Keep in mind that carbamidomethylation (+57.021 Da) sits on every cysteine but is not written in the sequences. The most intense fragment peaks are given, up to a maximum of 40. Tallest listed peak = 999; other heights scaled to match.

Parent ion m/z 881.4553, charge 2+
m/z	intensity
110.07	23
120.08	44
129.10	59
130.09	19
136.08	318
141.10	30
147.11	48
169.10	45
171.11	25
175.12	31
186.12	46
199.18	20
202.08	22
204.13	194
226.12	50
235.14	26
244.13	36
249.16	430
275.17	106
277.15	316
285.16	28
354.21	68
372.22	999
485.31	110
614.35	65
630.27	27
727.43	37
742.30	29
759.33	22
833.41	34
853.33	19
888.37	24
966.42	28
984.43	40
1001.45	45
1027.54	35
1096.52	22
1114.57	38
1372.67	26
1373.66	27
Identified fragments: y4 at 372.22, a2 at 249.16, Y immonium at 136.08, b2 at 277.15, y2 at 204.13, y5 at 485.31, y3 at 275.17, y4-H2O at 354.21, y6 at 614.35, y1-H2O at 129.10, PAG internal at 226.12, y1 at 147.11, y2-H2O at 186.12, PA internal at 169.10, y11 at 1114.57, y7 at 727.43, y10 at 1027.54, PA-CO internal at 141.10, b13-NH3 at 1373.66, y14 at 1372.67, LG internal at 171.11, SN internal at 202.08, y1-NH3 at 130.09
Putative peptide: YLLGSNSGNEIEIPAGK (high, 99%)
PTMs: none | Formula: C77H124N20O27 | Monoisotopic mass: 1760.8945 Da | Mass error: +0.9 ppm | Backbone bonds with an ion: 11 of 16 | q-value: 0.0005 | Cleavage: one end was not made by the enzyme | Order not fixed by the main ion series: Y1-L2, G4-N6, G8-E10

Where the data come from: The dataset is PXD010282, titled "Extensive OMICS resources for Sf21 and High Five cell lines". Species in the dataset: Spodoptera frugiperda and Trichoplusia ni. The sample: strain: Sf21; material: cells; extract: tryptic peptides, high pH reversed-phase prefractionated; method: MaxQuant Andromeda peak list, HCD FTMS. Cleavage enzyme: trypsin. Fragments with a clear isotope pattern were recalculated as singly charged ions.